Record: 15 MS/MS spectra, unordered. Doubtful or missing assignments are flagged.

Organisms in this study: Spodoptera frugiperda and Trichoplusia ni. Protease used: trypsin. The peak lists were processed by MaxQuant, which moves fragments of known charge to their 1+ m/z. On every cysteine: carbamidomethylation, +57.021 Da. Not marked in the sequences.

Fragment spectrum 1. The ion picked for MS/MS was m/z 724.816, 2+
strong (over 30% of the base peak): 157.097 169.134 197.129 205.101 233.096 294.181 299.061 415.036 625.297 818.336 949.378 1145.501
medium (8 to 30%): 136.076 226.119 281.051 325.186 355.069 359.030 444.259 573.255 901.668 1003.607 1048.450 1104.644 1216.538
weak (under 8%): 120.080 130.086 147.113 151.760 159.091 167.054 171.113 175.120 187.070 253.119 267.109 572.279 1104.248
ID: TMAPVMMDYDFK
Conf.: 0.99
Intensity explained: 61%
Ions assigned: y9 = 1145.501, b2 = 233.096, y7 = 949.378, a2 = 205.101, y6 = 818.336, internal-PV-CO = 169.134, internal-PV = 197.129, y2 = 294.181, y10 = 1216.538, y8 = 1048.450, y9++ = 573.255, immonium Y = 136.076, y1 = 147.113, immonium F = 120.080, y1-NH3 = 130.086

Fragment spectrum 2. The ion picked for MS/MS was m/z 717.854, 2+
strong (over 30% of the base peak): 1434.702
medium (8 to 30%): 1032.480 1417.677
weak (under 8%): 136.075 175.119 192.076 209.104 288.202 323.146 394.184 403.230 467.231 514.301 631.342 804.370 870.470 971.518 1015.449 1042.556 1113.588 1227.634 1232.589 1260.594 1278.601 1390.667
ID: RLCTGTDLDVER
Conf.: 0.90
Intensity explained: 76%
Ions assigned: precursor = 1434.702, b9 = 1032.480, b7 = 804.370, y3 = 403.230, y1 = 175.119, y5 = 631.342, b11 = 1260.594, b9-NH3 = 1015.449, a11 = 1232.589, y11 = 1278.601

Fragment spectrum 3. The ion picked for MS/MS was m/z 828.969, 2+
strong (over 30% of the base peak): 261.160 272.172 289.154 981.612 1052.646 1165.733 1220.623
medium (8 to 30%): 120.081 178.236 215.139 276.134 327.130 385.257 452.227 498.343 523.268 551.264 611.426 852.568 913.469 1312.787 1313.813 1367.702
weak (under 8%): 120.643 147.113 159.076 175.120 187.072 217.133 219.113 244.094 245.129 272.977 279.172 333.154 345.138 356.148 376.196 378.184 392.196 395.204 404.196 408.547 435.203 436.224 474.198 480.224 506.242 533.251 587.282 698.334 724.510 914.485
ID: DAGTFLAEQLLLLPR
Conf.: 0.99
Intensity explained: 56%; Taxon: Trichoplusia ni
Ions assigned: y9 = 1052.646, y10 = 1165.733, y8 = 981.612, internal-FL = 261.160, y2 = 272.172, y3 = 385.257, immonium F = 120.081, y7 = 852.568, y5 = 611.426, b4-H2O = 327.130, y4 = 498.343, y6 = 724.510, b5-H2O = 474.198, y1 = 175.120, b4 = 345.138, b2 = 187.072, b6-H2O = 587.282, b3 = 244.094, a2 = 159.076

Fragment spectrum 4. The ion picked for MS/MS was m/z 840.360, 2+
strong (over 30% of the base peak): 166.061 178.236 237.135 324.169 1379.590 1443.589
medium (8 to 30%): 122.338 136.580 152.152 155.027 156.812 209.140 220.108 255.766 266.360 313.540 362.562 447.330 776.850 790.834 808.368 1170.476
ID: VHSADSCTVTM[Oxidation]QDGR
Conf.: 0.90
Intensity explained: 59%; Taxon: Trichoplusia ni
Ions assigned: b2 = 237.135, y13-CH4SO = 1379.590, y13 = 1443.589, b3 = 324.169, y14++ = 790.834, y10 = 1170.476, precursor-CH4SO++ = 808.368, a2 = 209.140

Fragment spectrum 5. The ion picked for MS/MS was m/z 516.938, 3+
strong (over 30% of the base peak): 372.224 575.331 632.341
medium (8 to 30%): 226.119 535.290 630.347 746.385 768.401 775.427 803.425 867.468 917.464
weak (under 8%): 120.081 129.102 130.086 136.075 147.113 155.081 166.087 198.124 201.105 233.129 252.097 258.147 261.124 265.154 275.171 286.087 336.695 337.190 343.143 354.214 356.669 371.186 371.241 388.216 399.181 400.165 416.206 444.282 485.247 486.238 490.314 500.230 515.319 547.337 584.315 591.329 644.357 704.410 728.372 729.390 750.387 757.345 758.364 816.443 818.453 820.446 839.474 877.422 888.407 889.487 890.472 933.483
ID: RTLFGPMNPYPQK
Conf.: 0.99
Intensity explained: 71%
Ions assigned: b5 = 575.331, y3 = 372.224, y5 = 632.341, b7 = 803.425, b8 = 917.464, y6 = 746.385, a7 = 775.427, internal-PQ = 226.119, y4 = 535.290, immonium F = 120.081, y7 = 877.422, internal-PY-CO = 233.129, b3 = 371.241, a5 = 547.337, b6++ = 336.695, internal-PMN = 343.143, internal-PY = 261.124, y1 = 147.113, y2 = 275.171, b3-NH3 = 354.214, internal-GPMN = 400.165, y1-H2O = 129.102, y2-NH3 = 258.147, immonium Y = 136.075, internal-PYPQ = 486.238, internal-PQ-CO = 198.124, y1-NH3 = 130.086, internal-GP = 155.081

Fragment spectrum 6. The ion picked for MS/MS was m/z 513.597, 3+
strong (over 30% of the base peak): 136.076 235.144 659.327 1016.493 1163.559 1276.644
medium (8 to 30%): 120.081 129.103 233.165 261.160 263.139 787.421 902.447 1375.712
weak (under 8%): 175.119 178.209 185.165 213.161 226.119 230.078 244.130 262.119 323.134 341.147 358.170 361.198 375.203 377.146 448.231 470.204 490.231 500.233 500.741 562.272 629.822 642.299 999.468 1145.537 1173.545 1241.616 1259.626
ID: YVLFNDKPNSWR
Conf.: 0.65
Could also be: YVIFNDKPNSWR (0.30)
The I/L forms fit the peaks equally well.
Ions assigned, taking the likeliest candidate: y5 = 659.327, y10 = 1276.644, a2 = 235.144, y9 = 1163.559, y8 = 1016.493, immonium Y = 136.076, y6 = 787.421, b2 = 263.139, y7 = 902.447, internal-LF-CO = 233.165, y11 = 1375.712, immonium F = 120.081, internal-LF = 261.160, y8-NH3 = 999.468, y10-NH3 = 1259.626, internal-FND = 377.146, y4 = 562.272, internal-LFND = 490.231, internal-DK = 244.130, y5-NH3 = 642.299, internal-VL-CO = 185.165, y8-NH3++ = 500.233, y1 = 175.119, internal-FN = 262.119, internal-NDK = 358.170, y3 = 448.231, internal-LFN = 375.203, internal-VL = 213.161, y10-H2O++ = 629.822, y2 = 361.198, internal-ND = 230.078

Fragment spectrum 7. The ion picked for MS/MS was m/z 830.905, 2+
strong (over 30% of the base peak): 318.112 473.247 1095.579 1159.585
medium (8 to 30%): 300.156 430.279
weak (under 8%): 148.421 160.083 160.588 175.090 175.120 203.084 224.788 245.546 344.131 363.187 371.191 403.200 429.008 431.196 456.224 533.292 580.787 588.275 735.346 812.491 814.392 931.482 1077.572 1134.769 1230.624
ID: MADLAPSGTATM[Oxidation]HTIK
Conf.: 0.90
Intensity explained: 49%
Ions assigned: y11 = 1159.585, y11-CH4SO = 1095.579, b3 = 318.112, internal-ADL = 300.156, y12 = 1230.624, internal-ADLA = 371.191, a4 = 403.200, b2 = 203.084, b4 = 431.196, a2 = 175.090

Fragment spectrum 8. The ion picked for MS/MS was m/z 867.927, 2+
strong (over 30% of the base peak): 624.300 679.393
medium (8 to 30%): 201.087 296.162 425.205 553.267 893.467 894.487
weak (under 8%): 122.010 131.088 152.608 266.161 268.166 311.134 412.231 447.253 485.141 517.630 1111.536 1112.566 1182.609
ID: [Gln->pyro-Glu]-QLAEQAAM[Oxidation]DVPAVQHK
Conf.: 0.90
Intensity explained: 83%; Taxon: Trichoplusia ni
Ions assigned: y6 = 679.393, b6 = 624.300, b3 = 296.162, b5 = 553.267, internal-AE = 201.087, b4 = 425.205, y8 = 893.467, y3 = 412.231, a3 = 268.166, y10 = 1111.536, y11 = 1182.609, y2-H2O = 266.161, y8++ = 447.253

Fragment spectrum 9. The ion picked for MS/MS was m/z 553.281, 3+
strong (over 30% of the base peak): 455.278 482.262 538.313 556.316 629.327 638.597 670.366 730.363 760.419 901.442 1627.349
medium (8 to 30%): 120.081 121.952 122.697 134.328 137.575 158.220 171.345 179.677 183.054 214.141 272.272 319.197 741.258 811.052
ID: RQAVTNSGNTFYATK
Conf.: 0.99
Intensity explained: 53%
Ions assigned: b4 = 455.278, b6 = 670.366, y5 = 629.327, y4 = 482.262, y6 = 730.363, b5 = 556.316, y8 = 901.442, b5-H2O = 538.313, immonium F = 120.081, y3 = 319.197

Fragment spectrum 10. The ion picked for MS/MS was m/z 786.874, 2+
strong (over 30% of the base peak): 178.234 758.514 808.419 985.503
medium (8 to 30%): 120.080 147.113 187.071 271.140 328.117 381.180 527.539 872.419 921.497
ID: DAMGNVLYQLSSM[Oxidation]K
Conf.: 0.90
Intensity explained: 41%
Ions assigned: y8 = 985.503, y7-CH4SO = 808.419, y7 = 872.419, internal-GNV = 271.140, y3 = 381.180, b2 = 187.071, y1 = 147.113

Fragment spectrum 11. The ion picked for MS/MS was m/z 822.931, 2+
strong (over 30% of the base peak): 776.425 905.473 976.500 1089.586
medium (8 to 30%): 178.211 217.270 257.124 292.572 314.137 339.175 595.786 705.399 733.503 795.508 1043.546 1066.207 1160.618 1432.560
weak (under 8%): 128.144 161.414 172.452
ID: EVQQALAEASSSAVVR
Conf.: 0.90
Intensity explained: 66%; Taxon: Trichoplusia ni
Ions assigned: y10 = 976.500, y11 = 1089.586, y8 = 776.425, y9 = 905.473, y12 = 1160.618, internal-QQ = 257.124, y7 = 705.399

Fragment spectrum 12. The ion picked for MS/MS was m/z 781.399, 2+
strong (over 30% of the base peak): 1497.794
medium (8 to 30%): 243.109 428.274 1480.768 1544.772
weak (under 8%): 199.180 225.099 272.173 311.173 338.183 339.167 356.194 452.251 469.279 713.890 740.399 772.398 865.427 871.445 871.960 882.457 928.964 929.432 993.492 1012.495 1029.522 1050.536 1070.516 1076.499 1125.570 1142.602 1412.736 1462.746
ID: QNILFGQAM[Oxidation]DRPR
Conf.: 0.90
Intensity explained: 23%; Taxon: Trichoplusia ni
Ions assigned: y3 = 428.274, b2 = 243.109, b3 = 356.194, y2 = 272.173, y8-NH3 = 929.432, b3-NH3 = 339.167, y9-CH4SO = 1029.522, precursor-H2O++ = 772.398, b4 = 469.279, b3-H2O = 338.183, b4-NH3 = 452.251, b2-H2O = 225.099, y8-CH4SO = 882.457, y9-NH3 = 1076.499

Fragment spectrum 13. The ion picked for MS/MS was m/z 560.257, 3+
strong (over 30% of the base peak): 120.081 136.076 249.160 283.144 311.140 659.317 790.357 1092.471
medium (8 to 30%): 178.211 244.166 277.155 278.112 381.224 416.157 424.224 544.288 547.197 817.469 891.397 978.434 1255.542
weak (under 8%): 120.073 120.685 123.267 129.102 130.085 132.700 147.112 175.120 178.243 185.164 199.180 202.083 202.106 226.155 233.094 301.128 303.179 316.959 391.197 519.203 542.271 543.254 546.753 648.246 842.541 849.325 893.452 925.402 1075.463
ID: FYLYNSTMDYHPK
Conf.: 0.99
Intensity explained: 88%
Ions assigned: a2 = 283.144, immonium Y = 136.076, immonium F = 120.081, y6 = 790.357, y9 = 1092.471, internal-YL-CO = 249.160, b2 = 311.140, y5 = 659.317, y8 = 978.434, y2 = 244.166, y7 = 891.397, y4 = 544.288, internal-YL = 277.155, y10 = 1255.542, internal-DYH = 416.157, b3 = 424.224, internal-MDYH = 547.197, y3 = 381.224, internal-YN = 278.112, y9-NH3 = 1075.463, internal-LYN = 391.197, internal-YH = 301.128, internal-NS = 202.083, y2-H2O = 226.155, y1-H2O = 129.102, internal-TM = 233.094, y1 = 147.112, y1-NH3 = 130.085

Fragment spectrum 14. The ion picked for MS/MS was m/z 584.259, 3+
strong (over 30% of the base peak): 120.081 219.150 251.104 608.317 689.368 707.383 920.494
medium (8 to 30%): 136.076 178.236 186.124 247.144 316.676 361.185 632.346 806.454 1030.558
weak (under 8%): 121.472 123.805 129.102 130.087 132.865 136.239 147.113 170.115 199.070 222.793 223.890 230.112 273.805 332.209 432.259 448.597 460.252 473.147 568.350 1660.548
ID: DYTQYEDFGPM[Oxidation]LQK
Conf.: 0.60
Ions assigned: immonium F = 120.081, a2 = 251.104, y6 = 689.368, y5 = 632.346, immonium Y = 136.076, y5++ = 316.676, y1 = 147.113, y1-H2O = 129.102, y1-NH3 = 130.087

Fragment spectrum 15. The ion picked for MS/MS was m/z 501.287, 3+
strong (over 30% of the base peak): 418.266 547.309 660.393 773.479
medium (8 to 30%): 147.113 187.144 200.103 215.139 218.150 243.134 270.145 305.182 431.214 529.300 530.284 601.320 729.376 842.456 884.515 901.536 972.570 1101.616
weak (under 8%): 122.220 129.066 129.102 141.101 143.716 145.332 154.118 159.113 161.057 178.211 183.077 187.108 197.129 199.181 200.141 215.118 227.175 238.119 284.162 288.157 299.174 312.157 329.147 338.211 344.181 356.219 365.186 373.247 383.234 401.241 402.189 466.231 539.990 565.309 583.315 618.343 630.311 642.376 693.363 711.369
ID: VSTLEAQLLELSAK
Conf.: 0.99
Intensity explained: 91%; Taxon: Trichoplusia ni
Ions assigned: y6 = 660.393, y5 = 547.309, y7 = 773.479, y4 = 418.266, y3 = 305.182, internal-LE = 243.134, b5 = 530.284, y10 = 1101.616, b7 = 729.376, y9 = 972.570, internal-TL-CO = 187.144, b3-H2O = 270.145, internal-TL = 215.139, y5-H2O = 529.300, y8 = 901.536, b6 = 601.320, y2 = 218.150, y8-NH3 = 884.515, internal-STLE = 431.214, internal-AQ = 200.103, y1 = 147.113, b8 = 842.456, a2 = 159.113, y1-H2O = 129.102, internal-LLE = 356.219, b2 = 187.108, internal-TL-H2O = 197.129, internal-TLE = 344.181, internal-LL-CO = 199.181, internal-LL = 227.175, b7-H2O = 711.369, b3 = 288.157, internal-EAQ = 329.147, y6-H2O = 642.376, b4-H2O = 383.234, b4 = 401.241, a4 = 373.247, b6-H2O = 583.315, y2-H2O = 200.141